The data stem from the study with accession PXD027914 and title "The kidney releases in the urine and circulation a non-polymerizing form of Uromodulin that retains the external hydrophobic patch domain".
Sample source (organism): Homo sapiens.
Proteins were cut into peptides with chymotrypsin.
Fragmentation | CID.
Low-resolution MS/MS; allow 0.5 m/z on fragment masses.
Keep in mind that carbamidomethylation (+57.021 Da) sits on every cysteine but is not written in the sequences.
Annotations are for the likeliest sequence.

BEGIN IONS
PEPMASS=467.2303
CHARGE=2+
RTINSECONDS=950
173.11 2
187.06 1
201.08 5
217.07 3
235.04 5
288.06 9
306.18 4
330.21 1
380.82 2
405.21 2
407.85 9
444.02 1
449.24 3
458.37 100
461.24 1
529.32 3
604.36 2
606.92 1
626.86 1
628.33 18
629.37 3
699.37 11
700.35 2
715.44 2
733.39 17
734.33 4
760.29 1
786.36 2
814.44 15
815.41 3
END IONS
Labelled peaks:
235.04: y2 +DT
306.18: y3 +A
604.36: y6 +KAV
733.39: y7 +E
201.08: b2 +AE
529.32: b5 +EKA
628.33: b6 +V
699.37: b7 +A
814.44: b8 +D
407.85: b8++
217.07: y2-H2O
288.06: y3-H2O
715.44: y7-H2O
173.11: a2
458.37: prec-H2O++
629.37: b6 iso1
700.35: b7 iso1
734.33: y7 iso1
815.41: b8 iso1
Peptide call: AEEKAVADT
Probability: 0.99
PTMs: none; Elemental formula: C38H64N10O17; Mass error: +1.0 ppm; Backbone bonds with an ion: 6 of 8; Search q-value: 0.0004; Organism: Homo sapiens; Observed mass: 932.446 Da; Cleavage: one end was not made by the enzyme; Order not fixed by the main ion series: A1-E2, K4-A5